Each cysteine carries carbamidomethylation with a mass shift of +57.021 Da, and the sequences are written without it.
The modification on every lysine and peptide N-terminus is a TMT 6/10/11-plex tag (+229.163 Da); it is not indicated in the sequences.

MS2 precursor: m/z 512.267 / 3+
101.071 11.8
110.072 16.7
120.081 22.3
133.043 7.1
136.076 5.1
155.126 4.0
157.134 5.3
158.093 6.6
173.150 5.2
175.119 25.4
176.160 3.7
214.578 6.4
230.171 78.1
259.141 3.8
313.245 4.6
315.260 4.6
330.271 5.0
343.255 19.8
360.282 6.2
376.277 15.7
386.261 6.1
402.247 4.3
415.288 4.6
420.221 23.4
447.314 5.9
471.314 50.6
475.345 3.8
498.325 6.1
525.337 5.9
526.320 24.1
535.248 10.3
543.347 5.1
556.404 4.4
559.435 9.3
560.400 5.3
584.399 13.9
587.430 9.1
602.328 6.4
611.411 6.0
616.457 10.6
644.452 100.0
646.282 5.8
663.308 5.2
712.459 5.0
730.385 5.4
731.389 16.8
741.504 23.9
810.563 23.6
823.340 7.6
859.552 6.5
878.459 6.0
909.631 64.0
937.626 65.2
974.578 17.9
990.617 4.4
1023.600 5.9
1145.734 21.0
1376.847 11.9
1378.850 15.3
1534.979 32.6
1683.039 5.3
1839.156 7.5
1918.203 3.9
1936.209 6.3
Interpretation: IQLQCQDGSTR, 0.99
Mods: only the fixed ones
Calculated monoisotopic mass: 1533.7772 Da
Explained intensity: 30%
Bonds covered: 8 of 10
Source protein: Sclerostin domain-containing protein 1 (SOSTDC1, Q6X4U4)
Protein positions: 143-153
Taxon: Homo sapiens
Order taken from the database: G8-T10
Ion assignments: immonium Q at 101.07, immonium C(cam) at 133.04, y_1-NH3 at 158.09, y_1 at 175.12, whole tag at 230.17, y_2-NH3 at 259.14, a_1 at 315.26, b_1 at 343.26, y_4 at 420.22, b_2 at 471.31, y_5 at 535.25, a_3 at 556.40, b_3 at 584.40, y_6-NH3 at 646.28, y_6 at 663.31, b_4 at 712.46, y_7 at 823.34

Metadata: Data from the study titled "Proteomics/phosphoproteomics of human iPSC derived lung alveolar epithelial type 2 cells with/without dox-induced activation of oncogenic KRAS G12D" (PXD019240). The sample is from Homo sapiens. Recorded for this sample: strain: iPSC line with NKX2-1 GFP and SFTPC tdTomato reporters; material: iPSC-derived alveolar epithelial type 2 cells; genotype: doxycycline-inducible KRAS G12D in AAVS1; extract: whole proteome; tmt mix: doxycycline vs vehicle. Digested with trypsin. Mass spectrometer used: Q Exactive HF-X. Where isotope peaks gave a fragment's charge, it was converted to its singly charged m/z.